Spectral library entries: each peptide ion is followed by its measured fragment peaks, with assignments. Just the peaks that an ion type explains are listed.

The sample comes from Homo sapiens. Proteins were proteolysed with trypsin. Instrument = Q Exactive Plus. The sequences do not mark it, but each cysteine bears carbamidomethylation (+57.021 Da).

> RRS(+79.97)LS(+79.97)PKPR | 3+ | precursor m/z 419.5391
386.877 / 100 parent-H3PO4³⁺
497.318 / 91 y4
331.660 / 81 b5-H3PO4²⁺
191.619 / 18 b3-H3PO4²⁺
157.108 / 15 b2²⁺
400.265 / 15 y3
272.169 / 15 y2
175.118 / 12 y1
How sure: secure, 99%

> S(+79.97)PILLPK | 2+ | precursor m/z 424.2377
244.166 / 100 y2
280.165 / 53 b3-H3PO4
470.335 / 49 y4
375.249 / 36 parent-H3PO4²⁺
506.334 / 35 b5-H3PO4
340.738 / 21 y6²⁺
583.416 / 16 y5
226.155 / 14 y2-H2O
129.102 / 13 y1-H2O
324.227 / 11 int(PIL)
680.470 / 10 y6
357.250 / 9 y3
393.249 / 8 b4-H3PO4
167.082 / 8 b2-H3PO4
147.113 / 8 y1
183.149 / 8 int(PI-CO)
211.144 / 7 int(PI)
How sure: secure, 99%